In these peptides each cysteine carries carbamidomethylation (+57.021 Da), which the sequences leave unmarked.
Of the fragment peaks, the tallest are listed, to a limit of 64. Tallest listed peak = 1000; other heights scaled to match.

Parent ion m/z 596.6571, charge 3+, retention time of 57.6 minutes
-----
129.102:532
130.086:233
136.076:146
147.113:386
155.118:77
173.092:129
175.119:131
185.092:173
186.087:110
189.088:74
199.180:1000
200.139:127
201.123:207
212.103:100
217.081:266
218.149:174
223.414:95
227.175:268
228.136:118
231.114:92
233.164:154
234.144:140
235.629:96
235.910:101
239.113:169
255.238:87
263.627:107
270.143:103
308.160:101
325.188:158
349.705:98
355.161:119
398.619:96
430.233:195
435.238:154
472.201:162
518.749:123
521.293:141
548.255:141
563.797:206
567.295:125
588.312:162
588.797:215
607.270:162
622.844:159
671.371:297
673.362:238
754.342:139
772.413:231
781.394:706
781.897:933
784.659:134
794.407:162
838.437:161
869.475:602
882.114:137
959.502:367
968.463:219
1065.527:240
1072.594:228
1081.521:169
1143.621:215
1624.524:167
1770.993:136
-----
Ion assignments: 147.11 = y1, 218.15 = y2, 671.37 = y6, 959.50 = y8, 1072.59 = y9, 1143.62 = y10, 622.84 = y11++, 673.36 = y12++, 781.39 = y14++, 227.18 = b2, 129.10 = y1-H2O, 130.09 = y1-NH3, 200.14 = y2-H2O, 201.12 = y2-NH3, 563.80 = y10-NH3++, 199.18 = a2, 355.16 = int. PEQ, 781.90 = y14++ isotope
Interpretation: LISETTAICKPEQVAK 99%
PTMs: only the fixed ones
Calculated mass: 1786.9499 Da
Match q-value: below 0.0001
Species: Mus musculus
Order not shown by the fragments: S3-E4, C9-K10, P11-V14

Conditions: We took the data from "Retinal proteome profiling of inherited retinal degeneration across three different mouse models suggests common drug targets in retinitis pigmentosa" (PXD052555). The biological material was derived from Mus musculus. Sample details: material: retina; genotype: Pde6b rd10 homozygous; health: retinitis pigmentosa model; time: postnatal day 38; setting: dark rearing to postnatal day 28, then cyclic light rearing for 9 days; sex: female. Digest: trypsin. Measured on Q Exactive (HCD).